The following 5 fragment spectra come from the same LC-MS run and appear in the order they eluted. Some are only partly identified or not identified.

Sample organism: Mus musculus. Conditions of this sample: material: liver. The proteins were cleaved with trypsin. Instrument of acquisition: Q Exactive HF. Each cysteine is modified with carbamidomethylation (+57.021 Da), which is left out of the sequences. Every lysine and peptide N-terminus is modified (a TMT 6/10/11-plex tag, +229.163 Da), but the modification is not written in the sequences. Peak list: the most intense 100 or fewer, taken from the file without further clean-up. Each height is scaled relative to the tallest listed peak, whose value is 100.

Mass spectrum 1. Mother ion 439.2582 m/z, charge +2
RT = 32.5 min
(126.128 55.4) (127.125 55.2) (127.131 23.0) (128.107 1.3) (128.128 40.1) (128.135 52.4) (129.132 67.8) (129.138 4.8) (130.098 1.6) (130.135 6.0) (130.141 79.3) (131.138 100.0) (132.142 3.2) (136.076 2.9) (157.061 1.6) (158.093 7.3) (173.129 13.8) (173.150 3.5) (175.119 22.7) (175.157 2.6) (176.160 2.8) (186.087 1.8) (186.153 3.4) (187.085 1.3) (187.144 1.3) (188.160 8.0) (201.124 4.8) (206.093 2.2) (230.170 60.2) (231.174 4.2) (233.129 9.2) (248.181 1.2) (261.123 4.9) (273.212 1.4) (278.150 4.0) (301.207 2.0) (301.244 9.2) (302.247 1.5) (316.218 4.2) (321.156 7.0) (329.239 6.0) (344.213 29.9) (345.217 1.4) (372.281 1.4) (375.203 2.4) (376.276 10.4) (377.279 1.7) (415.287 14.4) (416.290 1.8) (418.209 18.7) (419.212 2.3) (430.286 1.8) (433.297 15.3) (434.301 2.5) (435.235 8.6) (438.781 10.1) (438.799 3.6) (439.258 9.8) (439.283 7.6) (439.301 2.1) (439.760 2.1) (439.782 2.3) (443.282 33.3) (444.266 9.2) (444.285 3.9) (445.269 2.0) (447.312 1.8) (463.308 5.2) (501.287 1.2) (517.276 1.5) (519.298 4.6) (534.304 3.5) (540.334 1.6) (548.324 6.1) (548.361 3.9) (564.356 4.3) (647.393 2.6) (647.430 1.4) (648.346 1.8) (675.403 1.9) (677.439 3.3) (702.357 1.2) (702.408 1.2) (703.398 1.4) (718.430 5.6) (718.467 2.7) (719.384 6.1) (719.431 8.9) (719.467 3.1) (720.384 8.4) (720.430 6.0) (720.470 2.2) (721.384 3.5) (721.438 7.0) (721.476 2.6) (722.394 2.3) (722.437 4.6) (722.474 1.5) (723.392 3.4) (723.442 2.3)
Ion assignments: no assignments
Peptide candidates: no reliable match

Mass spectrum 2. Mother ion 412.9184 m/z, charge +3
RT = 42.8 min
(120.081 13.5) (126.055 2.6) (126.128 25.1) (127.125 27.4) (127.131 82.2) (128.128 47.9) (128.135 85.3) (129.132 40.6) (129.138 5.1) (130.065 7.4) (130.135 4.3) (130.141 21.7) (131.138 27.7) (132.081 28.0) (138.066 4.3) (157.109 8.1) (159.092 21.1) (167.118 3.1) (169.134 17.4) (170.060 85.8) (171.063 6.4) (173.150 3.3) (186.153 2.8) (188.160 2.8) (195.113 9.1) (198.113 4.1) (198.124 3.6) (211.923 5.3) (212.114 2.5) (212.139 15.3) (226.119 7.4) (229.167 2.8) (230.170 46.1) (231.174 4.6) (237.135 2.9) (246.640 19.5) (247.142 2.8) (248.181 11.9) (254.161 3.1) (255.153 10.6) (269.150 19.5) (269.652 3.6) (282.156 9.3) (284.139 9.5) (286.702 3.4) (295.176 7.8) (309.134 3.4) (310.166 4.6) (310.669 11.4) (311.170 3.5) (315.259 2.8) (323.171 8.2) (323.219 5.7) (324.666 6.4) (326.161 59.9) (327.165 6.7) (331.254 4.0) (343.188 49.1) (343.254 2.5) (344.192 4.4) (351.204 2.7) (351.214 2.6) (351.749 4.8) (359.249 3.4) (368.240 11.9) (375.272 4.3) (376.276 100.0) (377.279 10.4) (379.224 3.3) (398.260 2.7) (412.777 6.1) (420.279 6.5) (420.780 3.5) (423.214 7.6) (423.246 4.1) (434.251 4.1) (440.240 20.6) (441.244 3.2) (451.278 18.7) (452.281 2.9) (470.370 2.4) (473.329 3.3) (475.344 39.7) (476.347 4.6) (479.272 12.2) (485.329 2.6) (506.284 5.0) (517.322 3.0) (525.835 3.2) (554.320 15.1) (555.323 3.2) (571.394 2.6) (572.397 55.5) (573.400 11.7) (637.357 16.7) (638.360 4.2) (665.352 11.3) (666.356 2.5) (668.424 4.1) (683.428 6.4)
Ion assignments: no assignments
Peptide candidates: no reliable match

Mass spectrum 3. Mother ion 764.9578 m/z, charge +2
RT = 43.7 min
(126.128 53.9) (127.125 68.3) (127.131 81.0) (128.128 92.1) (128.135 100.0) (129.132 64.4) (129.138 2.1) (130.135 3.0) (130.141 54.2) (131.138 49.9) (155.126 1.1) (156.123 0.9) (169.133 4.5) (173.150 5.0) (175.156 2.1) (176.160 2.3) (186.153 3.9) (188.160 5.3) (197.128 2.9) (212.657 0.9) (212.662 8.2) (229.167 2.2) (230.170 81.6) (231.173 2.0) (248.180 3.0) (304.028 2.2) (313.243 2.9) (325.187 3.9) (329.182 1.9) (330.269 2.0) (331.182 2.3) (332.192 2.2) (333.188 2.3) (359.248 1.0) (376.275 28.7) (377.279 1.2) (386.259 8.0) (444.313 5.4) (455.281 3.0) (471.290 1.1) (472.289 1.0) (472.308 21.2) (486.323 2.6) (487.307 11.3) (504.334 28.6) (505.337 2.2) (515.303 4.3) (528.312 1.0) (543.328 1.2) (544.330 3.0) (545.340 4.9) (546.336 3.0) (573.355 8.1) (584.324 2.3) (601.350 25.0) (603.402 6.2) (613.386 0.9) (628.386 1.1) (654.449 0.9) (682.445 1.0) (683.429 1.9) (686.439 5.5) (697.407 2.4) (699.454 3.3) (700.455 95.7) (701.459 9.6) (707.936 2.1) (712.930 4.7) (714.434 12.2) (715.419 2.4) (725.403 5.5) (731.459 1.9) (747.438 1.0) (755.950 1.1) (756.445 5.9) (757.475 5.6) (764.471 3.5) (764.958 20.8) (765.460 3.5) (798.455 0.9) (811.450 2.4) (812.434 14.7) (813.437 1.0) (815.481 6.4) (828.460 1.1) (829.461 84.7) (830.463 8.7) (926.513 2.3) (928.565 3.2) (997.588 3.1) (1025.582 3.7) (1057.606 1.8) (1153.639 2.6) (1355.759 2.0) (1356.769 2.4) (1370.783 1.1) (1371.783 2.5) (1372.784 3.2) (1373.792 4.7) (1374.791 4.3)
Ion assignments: no assignments
Peptide candidates: none found

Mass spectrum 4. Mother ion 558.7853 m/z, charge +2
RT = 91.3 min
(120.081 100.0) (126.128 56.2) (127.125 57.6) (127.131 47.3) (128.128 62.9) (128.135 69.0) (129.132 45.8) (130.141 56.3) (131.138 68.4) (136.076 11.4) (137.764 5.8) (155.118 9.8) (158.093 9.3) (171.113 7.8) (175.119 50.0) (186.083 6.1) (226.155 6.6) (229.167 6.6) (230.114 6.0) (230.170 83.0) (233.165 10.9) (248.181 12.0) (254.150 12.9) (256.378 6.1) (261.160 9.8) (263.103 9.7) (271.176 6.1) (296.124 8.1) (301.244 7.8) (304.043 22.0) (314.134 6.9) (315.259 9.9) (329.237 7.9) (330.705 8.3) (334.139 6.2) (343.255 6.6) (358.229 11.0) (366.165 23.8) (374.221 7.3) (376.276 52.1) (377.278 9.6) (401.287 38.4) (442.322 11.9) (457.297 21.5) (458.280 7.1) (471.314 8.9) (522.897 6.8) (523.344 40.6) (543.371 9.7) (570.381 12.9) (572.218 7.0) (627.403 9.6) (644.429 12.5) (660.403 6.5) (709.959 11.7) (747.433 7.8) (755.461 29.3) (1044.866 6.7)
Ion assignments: no assignments
Peptide candidates: unidentified

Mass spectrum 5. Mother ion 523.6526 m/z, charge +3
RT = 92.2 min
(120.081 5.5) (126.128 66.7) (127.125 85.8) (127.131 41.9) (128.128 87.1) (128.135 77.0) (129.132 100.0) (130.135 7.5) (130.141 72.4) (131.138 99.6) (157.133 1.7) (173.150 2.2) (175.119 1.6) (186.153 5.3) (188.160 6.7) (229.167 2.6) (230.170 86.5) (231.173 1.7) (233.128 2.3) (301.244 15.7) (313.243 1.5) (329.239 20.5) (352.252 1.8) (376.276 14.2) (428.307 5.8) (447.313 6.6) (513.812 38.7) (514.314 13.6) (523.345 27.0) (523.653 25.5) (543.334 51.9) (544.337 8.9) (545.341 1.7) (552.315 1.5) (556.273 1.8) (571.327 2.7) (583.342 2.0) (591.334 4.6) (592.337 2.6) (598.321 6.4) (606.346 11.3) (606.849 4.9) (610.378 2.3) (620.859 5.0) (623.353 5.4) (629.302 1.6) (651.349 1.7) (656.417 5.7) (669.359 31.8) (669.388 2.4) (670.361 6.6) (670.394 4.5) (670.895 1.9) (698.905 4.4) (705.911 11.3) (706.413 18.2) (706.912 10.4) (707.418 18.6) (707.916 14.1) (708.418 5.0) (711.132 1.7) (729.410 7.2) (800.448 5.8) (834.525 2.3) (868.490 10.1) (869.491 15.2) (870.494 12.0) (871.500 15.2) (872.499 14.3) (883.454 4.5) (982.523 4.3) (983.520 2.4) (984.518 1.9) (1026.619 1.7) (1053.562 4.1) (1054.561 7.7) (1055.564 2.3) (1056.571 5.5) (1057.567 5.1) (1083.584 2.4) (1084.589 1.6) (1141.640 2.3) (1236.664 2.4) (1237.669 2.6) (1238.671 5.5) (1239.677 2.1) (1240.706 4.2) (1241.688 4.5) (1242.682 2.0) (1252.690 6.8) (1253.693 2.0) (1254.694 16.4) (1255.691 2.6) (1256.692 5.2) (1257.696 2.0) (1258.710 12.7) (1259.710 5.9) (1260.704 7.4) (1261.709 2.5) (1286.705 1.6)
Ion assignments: no assignments
Peptide candidates: none found